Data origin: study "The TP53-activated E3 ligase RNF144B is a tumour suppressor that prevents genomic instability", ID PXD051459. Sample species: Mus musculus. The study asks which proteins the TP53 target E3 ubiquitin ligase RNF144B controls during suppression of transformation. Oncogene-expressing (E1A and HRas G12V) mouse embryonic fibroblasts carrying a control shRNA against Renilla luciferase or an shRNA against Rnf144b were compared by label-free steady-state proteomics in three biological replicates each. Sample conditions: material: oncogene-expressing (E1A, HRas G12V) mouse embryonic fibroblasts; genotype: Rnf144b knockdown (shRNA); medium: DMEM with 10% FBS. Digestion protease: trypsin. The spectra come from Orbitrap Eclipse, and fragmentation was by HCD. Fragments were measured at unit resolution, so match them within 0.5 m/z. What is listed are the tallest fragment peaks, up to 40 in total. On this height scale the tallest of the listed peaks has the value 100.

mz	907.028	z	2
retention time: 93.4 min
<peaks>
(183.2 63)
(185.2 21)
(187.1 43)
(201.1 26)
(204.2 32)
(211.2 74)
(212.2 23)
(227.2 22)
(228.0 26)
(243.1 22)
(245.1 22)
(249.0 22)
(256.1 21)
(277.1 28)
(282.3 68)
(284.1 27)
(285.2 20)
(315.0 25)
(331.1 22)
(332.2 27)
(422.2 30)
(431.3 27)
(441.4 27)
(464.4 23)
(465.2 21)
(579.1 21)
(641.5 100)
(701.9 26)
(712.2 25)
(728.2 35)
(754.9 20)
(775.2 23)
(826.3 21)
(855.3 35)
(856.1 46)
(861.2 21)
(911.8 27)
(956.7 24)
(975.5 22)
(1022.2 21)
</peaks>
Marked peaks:
183.2: a2
204.2: y2
211.2: b2
282.3: b3
332.2: y3
431.3: y4
641.5: y6
855.3: y8
956.7: y9
Sequence: PIAVSELFTTLPIVQGK
Chance of being right: 0.99
Other candidates: -
Calculated mass: 1812.0397 Da
Matched intensity: 37%
Bond coverage: 8 of 16
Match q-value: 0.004
Protein match: Ribonuclease P protein subunit p30 (Rpp30, O88796)